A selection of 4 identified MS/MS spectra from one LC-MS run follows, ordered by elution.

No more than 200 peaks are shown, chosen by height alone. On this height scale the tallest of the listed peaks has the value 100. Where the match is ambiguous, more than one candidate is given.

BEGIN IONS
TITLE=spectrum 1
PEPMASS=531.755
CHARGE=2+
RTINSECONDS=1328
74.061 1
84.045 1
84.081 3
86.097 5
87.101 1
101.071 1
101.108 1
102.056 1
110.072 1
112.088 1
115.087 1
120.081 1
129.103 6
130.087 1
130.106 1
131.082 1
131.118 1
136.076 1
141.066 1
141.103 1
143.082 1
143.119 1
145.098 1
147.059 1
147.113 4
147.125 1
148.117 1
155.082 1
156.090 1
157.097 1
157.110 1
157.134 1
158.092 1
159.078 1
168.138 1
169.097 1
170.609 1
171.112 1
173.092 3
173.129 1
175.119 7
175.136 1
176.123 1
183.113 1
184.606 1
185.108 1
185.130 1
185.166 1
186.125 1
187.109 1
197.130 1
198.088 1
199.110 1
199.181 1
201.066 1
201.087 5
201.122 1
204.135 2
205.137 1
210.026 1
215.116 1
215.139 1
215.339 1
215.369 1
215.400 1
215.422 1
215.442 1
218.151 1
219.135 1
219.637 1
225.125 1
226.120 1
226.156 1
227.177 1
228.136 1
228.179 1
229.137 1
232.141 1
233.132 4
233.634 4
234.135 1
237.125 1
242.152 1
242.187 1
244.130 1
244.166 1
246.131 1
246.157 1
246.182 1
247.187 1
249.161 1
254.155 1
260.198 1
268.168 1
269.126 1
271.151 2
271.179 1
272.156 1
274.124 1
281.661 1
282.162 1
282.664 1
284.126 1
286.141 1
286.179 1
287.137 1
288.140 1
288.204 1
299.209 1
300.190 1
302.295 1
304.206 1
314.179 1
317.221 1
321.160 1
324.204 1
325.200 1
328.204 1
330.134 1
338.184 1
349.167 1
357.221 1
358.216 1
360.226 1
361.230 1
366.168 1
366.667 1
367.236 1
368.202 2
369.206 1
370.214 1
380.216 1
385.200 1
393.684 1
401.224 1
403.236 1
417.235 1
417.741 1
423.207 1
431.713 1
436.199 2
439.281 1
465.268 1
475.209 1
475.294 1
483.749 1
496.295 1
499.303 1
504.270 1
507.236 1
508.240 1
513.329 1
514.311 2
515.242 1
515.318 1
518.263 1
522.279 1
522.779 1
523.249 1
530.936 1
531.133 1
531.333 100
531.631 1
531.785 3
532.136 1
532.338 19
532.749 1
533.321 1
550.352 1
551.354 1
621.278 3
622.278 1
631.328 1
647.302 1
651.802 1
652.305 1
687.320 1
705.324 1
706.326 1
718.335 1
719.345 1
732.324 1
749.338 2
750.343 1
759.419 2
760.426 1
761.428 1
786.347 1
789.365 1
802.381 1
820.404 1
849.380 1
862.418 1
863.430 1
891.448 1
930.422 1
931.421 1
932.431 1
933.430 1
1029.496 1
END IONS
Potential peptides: {"AELQNASC(pam)R": 0.90}
Explained peaks:
175.119	y1
349.167	y2
436.199	y3
507.236	y4
621.278	y5
749.338	y6
862.418	y7
431.713	y7^2+
201.087	b2
157.110	y1-H2O
158.092	y1-NH3
366.168	y6-H2O^2+
173.092	a2
286.179	a3
84.045	imm(E-H2O)
86.097	imm(L/I)
101.071	imm(Q)
102.056	imm(E)
112.088	imm(R-NH3)
87.101	imm(L/I) isotope
176.123	y1 isotope
366.667	y6-H2O^2+ isotope
508.240	y4 isotope
622.278	y5 isotope
750.343	y6 isotope

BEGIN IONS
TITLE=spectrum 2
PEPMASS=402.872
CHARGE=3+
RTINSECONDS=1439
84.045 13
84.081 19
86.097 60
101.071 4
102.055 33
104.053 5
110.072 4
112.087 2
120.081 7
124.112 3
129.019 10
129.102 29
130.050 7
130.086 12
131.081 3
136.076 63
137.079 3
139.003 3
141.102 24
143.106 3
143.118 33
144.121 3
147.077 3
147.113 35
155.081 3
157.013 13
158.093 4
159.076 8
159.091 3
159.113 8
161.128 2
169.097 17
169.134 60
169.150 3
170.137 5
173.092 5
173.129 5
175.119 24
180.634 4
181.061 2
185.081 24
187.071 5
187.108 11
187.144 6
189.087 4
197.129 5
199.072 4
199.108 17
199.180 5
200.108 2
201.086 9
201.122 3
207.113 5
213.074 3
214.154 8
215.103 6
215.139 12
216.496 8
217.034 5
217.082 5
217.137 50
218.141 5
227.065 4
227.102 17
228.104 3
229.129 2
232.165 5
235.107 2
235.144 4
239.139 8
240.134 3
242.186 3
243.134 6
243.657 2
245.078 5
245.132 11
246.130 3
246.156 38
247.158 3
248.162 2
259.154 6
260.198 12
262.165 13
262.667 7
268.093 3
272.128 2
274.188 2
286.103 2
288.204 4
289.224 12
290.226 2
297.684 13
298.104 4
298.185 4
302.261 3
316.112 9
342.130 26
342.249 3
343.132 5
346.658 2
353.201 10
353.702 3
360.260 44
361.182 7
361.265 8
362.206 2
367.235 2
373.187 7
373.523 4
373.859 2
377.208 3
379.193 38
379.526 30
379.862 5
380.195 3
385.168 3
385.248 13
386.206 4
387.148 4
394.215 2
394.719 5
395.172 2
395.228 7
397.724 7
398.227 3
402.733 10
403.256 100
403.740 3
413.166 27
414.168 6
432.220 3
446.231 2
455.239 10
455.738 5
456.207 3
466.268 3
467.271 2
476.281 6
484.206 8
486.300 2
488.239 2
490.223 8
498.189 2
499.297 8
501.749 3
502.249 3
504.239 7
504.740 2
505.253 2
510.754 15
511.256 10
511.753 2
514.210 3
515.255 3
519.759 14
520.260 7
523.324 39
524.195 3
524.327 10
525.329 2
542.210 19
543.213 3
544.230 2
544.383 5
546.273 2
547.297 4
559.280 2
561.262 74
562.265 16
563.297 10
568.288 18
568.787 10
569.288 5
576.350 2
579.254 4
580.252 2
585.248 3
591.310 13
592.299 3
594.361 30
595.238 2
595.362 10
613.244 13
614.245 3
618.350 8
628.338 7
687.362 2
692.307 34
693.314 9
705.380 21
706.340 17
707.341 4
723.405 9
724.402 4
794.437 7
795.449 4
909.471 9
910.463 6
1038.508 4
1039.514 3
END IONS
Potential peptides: {"APEDAEAYAK(me)K": 0.90}
Explained peaks:
147.113	y1
289.224	y2
360.260	y3
180.634	y3^2+
523.324	y4
262.165	y4^2+
594.361	y5
297.684	y5^2+
723.405	y6
362.206	y6^2+
794.437	y7
397.724	y7^2+
909.471	y8
455.239	y8^2+
1038.508	y9
519.759	y9^2+
568.288	y10^2+
379.193	y10^3+
169.097	b2
413.166	b4
484.206	b5
613.244	b6
129.102	y1-H2O
130.086	y1-NH3
342.249	y3-H2O
353.201	y6-H2O^2+
446.231	y8-H2O^2+
510.754	y9-H2O^2+
559.280	y10-H2O^2+
595.238	b6-H2O
141.102	a2
456.207	a5
585.248	a6
298.104	internal-EDA-H2O
316.112	internal-EDA
342.130	internal-PED
387.148	internal-DAEA
542.210	internal-PEDAE
84.045	imm(E-H2O)
84.081	imm(K-NH3)
102.055	imm(E)
136.076	imm(Y)
137.079	imm(Y) isotope
262.667	y4^2+ isotope
290.226	y2 isotope
298.185	y5^2+ isotope
343.132	internal-PED isotope
353.702	y6-H2O^2+ isotope
361.265	y3 isotope
379.526	y10^3+ isotope
379.862	y10^3+ 2nd isotope
380.195	y10^3+ 3rd isotope
398.227	y7^2+ isotope
414.168	b4 isotope
455.738	y8^2+ isotope
511.256	y9-H2O^2+ isotope
511.753	y9-H2O^2+ 2nd isotope
520.260	y9^2+ isotope
524.327	y4 isotope
525.329	y4 2nd isotope
543.213	internal-PEDAE isotope
568.787	y10^2+ isotope
569.288	y10^2+ 2nd isotope
595.362	y5 isotope
614.245	b6 isotope
724.402	y6 isotope
1039.514	y9 isotope

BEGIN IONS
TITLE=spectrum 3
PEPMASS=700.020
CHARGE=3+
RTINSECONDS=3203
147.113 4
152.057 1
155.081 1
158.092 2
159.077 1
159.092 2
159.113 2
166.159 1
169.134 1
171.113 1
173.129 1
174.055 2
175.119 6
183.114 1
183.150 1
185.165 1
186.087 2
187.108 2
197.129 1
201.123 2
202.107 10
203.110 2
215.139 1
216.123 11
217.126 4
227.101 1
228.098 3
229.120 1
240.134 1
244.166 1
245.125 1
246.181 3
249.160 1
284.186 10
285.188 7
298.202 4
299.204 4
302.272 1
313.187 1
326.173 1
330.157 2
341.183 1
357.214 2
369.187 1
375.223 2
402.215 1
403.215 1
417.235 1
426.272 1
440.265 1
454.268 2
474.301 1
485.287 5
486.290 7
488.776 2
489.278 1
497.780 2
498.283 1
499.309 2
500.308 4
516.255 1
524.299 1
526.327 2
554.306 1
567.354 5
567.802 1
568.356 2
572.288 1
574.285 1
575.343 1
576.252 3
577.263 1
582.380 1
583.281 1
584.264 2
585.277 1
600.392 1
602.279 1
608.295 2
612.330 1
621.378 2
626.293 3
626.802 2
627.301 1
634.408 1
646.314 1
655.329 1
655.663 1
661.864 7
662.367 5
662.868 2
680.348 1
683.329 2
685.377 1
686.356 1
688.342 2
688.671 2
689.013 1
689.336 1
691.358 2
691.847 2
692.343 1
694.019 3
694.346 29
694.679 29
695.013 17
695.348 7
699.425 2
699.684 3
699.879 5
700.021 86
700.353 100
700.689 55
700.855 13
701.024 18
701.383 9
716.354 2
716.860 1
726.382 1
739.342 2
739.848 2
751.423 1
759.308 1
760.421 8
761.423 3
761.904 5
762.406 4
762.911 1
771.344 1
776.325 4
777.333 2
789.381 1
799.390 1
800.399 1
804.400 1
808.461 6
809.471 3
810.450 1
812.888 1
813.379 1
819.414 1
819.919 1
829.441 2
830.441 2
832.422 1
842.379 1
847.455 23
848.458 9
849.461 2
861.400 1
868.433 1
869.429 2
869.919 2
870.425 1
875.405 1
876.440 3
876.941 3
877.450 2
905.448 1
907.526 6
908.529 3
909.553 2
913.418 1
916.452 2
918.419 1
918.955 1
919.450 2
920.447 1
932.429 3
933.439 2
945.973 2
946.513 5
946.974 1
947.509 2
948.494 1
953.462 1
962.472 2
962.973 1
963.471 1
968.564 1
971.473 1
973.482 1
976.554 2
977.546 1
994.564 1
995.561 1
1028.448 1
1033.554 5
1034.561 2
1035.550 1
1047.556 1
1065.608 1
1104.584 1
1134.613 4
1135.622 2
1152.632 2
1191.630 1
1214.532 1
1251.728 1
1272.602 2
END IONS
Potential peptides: {"W(kyn)RNDAEVGYRPEFLVSR": 0.90}
Explained peaks:
175.119	y1
474.301	y4
621.378	y5
847.455	y7
612.330	y10^2+
661.864	y11^2+
726.382	y12^2+
761.904	y13^2+
819.414	y14^2+
876.440	y15^2+
576.252	b4
776.325	b6
875.405	b7
932.429	b8
626.293	b10^2+
739.342	b12^2+
812.888	b13^2+
869.429	b14^2+
918.955	b15^2+
962.472	b16^2+
158.092	y1-NH3
245.125	y2-NH3
829.441	y7-H2O
945.973	y16-NH3^2+
330.157	b2-NH3
759.308	b6-NH3
953.462	b16-H2O^2+
694.019	prec-H2O^3+
694.346	prec-NH3^3+
700.021	prec^3+
159.092	imm(W)
662.367	y11^2+ isotope
662.868	y11^2+ 2nd isotope
694.679	prec-NH3^3+ isotope
695.013	prec-NH3^3+ 2nd isotope
695.348	prec-NH3^3+ 3rd isotope
700.353	prec^3+ isotope
700.689	prec^3+ 2nd isotope
701.024	prec^3+ 3rd isotope
739.848	b12^2+ isotope
762.406	y13^2+ isotope
762.911	y13^2+ 2nd isotope
777.333	b6 isotope
819.919	y14^2+ isotope
830.441	y7-H2O isotope
848.458	y7 isotope
849.461	y7 2nd isotope
876.941	y15^2+ isotope
877.450	y15^2+ 2nd isotope
919.450	b15^2+ isotope
933.439	b8 isotope
962.973	b16^2+ isotope
963.471	b16^2+ 2nd isotope

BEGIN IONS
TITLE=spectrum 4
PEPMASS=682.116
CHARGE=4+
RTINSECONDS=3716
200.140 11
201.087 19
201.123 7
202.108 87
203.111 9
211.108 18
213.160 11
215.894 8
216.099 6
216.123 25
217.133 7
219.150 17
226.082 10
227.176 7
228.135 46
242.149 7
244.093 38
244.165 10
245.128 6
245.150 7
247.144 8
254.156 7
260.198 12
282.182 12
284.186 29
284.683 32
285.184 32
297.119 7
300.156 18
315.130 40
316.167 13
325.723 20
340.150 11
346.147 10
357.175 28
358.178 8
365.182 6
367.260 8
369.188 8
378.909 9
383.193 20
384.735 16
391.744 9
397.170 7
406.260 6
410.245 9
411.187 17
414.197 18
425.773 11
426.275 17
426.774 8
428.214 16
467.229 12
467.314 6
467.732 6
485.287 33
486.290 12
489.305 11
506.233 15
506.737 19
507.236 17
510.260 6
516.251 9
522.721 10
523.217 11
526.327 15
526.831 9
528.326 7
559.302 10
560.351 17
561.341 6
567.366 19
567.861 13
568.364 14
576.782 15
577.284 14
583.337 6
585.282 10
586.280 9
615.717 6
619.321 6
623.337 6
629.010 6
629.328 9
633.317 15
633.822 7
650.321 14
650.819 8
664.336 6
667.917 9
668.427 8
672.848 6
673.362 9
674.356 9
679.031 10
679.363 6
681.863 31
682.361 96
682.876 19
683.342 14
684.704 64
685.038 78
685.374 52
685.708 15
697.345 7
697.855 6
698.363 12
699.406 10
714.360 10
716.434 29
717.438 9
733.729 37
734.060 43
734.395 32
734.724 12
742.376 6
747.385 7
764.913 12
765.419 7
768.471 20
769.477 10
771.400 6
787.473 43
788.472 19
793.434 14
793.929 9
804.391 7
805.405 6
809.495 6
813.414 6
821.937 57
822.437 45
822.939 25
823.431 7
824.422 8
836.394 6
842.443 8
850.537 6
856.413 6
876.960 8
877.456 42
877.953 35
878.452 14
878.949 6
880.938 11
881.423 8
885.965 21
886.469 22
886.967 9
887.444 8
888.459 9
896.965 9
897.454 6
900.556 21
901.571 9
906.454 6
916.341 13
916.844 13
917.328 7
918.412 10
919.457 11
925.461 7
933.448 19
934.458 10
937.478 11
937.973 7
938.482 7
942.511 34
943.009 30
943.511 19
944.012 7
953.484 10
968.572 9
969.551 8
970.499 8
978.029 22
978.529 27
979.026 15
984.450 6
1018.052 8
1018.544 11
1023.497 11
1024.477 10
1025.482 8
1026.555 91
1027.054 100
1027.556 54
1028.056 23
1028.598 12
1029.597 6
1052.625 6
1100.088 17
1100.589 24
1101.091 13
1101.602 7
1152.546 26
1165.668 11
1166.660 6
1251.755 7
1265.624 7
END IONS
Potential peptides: {"INQ(deam)AVFPALQGGPHEHQIAGVATQLK": 0.95}
Explained peaks:
260.198	y2
489.305	y4
560.351	y5
716.434	y7
787.473	y8
900.556	y9
1028.598	y10
1165.668	y11
583.337	y11^2+
764.913	y14^2+
793.434	y15^2+
821.937	y16^2+
885.965	y17^2+
942.511	y18^2+
978.029	y19^2+
1026.555	y20^2+
684.704	y20^3+
1100.088	y21^2+
733.729	y21^3+
228.135	b2
357.175	b3
428.214	b4
674.356	b6
771.400	b7
842.443	b8
699.406	y7-NH3
813.414	y16-NH3^2+
876.960	y17-H2O^2+
877.456	y17-NH3^2+
1018.052	y20-NH3^2+
211.108	b2-NH3
340.150	b3-NH3
411.187	b4-NH3
510.260	b5-NH3
824.422	b8-H2O
200.140	a2
201.087	internal-Q(deam)A
216.099	internal-NQ(deam)-CO
217.133	internal-FP-CO
219.150	internal-VF-CO
242.149	internal-LQ
244.093	internal-NQ(deam)
245.128	internal-FP
247.144	internal-VF
282.182	internal-PAL
300.156	internal-Q(deam)AV
315.130	internal-NQ(deam)A
316.167	internal-FPA
414.197	internal-NQ(deam)AV
358.178	b3 isotope
685.038	y20^3+ isotope
685.374	y20^3+ 2nd isotope
685.708	y20^3+ 3rd isotope
717.438	y7 isotope
734.060	y21^3+ isotope
734.395	y21^3+ 2nd isotope
734.724	y21^3+ 3rd isotope
765.419	y14^2+ isotope
788.472	y8 isotope
793.929	y15^2+ isotope
822.437	y16^2+ isotope
822.939	y16^2+ 2nd isotope
877.953	y17-NH3^2+ isotope
878.452	y17-NH3^2+ 2nd isotope
878.949	y17-NH3^2+ 3rd isotope
886.469	y17^2+ isotope
886.967	y17^2+ 2nd isotope
943.009	y18^2+ isotope
943.511	y18^2+ 2nd isotope
944.012	y18^2+ 3rd isotope
978.529	y19^2+ isotope
979.026	y19^2+ 2nd isotope
1027.054	y20^2+ isotope
1027.556	y20^2+ 2nd isotope
1028.056	y20^2+ 3rd isotope
1029.597	y10 isotope
1100.589	y21^2+ isotope
1101.091	y21^2+ 2nd isotope
1101.602	y21^2+ 3rd isotope

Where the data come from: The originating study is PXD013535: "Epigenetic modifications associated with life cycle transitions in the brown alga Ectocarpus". The sample was obtained from Ectocarpus siliculosus. Experimental condition: strain: Ec32; material: histones from isolated nuclei; extract: acid-extracted histones, SDS-PAGE gel band, protease digest. Digestion was done with trypsin. The measurements used Q Exactive HF-X as the mass spectrometer and HCD for fragmentation.